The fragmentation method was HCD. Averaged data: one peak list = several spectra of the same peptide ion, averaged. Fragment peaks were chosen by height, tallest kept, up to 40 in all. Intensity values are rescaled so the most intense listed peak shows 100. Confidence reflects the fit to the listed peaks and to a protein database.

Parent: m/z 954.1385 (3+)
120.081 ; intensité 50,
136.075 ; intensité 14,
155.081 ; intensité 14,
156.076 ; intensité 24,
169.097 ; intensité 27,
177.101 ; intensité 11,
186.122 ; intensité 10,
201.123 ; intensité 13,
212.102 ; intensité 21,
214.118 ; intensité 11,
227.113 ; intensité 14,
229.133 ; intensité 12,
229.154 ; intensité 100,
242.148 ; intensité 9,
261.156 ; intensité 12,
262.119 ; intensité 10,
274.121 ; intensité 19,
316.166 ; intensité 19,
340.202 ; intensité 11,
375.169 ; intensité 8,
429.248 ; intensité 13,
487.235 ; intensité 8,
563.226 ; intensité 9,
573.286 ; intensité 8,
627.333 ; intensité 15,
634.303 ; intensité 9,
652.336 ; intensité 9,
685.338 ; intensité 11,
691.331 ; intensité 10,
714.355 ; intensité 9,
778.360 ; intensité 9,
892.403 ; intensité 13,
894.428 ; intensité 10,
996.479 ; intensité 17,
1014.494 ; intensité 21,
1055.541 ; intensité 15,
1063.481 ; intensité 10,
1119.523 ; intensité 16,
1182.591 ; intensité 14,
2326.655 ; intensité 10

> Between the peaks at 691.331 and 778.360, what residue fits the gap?
Peak-to-peak difference 87.029; matches serine (S), residue mass 87.032.

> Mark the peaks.
y1 +H at 156.076, y2 +A at 227.113, y3 +I at 340.202, y4 +M[+15.9949] at 487.235, y5 +F at 634.303, y6 +G at 691.331, y7 +S at 778.360, y8 +N at 892.403, y11 +GGL at 1119.523, b2 +LC[+57.0215] at 274.121, b6 at 685.338, b9 +SEL at 1014.494, b11 +PA at 1182.591, y6-CH4SO at 627.333, y7-CH4SO at 714.355, y11-CH4SO at 1055.541, b9-H2O at 996.479, internal-PAF at 316.166, internal-LPAF at 429.248, imm(F) at 120.081

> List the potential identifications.
  LC[+57.0215]NPSLSELPAFLVAEGGLNSGFM[+15.9949]IAH - 0.99

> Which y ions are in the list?
y1, y2, y3, y4, y5, y6, y7, y8 and y11.

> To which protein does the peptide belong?
Histidine ammonia-lyase (HAL, P42357), residues 474 to 500.

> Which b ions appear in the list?
b2, b6, b9 and b11.